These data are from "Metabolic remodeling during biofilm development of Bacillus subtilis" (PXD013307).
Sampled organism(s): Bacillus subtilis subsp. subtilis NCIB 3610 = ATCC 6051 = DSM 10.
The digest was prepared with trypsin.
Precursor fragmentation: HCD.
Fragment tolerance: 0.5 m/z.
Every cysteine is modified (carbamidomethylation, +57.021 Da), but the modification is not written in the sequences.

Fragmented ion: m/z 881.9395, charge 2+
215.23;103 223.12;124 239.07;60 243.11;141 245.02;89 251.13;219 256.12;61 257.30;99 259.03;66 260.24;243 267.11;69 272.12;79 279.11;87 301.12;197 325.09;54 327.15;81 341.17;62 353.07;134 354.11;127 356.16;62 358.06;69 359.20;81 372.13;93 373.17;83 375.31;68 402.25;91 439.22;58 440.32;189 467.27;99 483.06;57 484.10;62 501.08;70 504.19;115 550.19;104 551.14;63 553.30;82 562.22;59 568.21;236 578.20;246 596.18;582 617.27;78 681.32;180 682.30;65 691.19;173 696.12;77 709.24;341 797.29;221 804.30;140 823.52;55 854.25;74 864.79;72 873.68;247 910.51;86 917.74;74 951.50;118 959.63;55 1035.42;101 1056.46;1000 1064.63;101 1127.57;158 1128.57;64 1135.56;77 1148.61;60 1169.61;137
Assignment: [Gln->pyro-Glu]-QM[Oxidation]LEYGTNIVGGVTPGK (confidence 90%)
Modified residues: cyclisation to pyroglutamate on the N-terminus and oxidation on M2; Monoisotopic mass: 1761.8607 Da; Precursor error: +2.1 ppm; Explained intensity: 9%; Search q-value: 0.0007; Measured neutral mass: 1761.864 Da; Order not shown by the fragments: Q1-M2, E4-V10, G11-V13, P15-K17
Fragment matches: {"b2+": 259.03, "y3+": 301.12, "b3+": 372.13, "y4+": 402.25, "b4-H2O+": 483.06, "b4-NH3+": 484.10, "b7-H2O+": 804.30, "b10+": 1148.61}